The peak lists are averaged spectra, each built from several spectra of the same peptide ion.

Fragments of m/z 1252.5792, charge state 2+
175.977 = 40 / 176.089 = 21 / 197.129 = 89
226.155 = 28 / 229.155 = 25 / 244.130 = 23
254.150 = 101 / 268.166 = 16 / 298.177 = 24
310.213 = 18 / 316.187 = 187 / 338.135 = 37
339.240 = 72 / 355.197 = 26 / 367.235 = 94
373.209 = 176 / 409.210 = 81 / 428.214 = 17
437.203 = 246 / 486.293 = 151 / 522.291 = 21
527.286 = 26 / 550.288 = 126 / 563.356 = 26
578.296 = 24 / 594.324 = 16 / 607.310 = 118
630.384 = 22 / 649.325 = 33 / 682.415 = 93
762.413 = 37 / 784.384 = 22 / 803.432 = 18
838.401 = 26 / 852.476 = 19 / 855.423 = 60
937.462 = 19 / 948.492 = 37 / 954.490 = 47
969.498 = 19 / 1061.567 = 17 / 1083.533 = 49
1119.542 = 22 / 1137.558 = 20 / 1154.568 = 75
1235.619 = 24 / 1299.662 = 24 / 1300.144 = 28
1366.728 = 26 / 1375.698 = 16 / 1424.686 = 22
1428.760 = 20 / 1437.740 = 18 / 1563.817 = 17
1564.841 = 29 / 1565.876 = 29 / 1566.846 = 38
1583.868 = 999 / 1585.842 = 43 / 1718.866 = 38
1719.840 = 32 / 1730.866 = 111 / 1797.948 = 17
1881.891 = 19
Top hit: GAYEMAYSQQENALWLATSQSR
Confidence: favoured, 75%
Could also be: GAYEMAYSQQENALWIATSQSR [outside chance, 15%]
Assignments, taking the likeliest candidate: 1718.87 [y15], 948.49 [y8], 762.41 [y7], 649.33 [y6], 578.30 [y5], 1881.89 [y16], 1061.57 [y9], 1375.70 [y12]

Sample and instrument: The sample is from Escherichia coli. Frag. method: HCD.